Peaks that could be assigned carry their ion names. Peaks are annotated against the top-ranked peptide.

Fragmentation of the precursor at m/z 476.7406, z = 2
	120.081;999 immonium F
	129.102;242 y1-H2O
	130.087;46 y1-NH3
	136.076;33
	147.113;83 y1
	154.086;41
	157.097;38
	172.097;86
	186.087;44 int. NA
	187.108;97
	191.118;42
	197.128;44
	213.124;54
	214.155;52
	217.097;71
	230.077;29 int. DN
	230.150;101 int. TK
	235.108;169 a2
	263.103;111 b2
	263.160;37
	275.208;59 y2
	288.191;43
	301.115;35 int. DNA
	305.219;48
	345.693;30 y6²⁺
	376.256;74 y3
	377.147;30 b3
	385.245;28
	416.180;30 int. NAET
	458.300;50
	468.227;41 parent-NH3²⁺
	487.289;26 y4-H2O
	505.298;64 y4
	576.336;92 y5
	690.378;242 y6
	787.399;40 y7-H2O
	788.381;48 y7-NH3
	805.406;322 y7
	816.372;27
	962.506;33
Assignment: FDNAETKK
ID confidence: 0.99
Also possible: -
Mods: none
Precursor error: +0.5 ppm
Explained intensity: 78%
Bond coverage: 7 of 7
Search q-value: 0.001
Taxon: Homo sapiens
Measured neutral mass: 951.467 Da
Cleavage: one end was not made by the enzyme

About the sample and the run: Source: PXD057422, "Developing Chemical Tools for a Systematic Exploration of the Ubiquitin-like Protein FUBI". The sample was prepared from Homo sapiens. Protease: trypsin. Mass spectrometer: Orbitrap Exploris 480. Note that fragments of known charge are reported as if singly charged.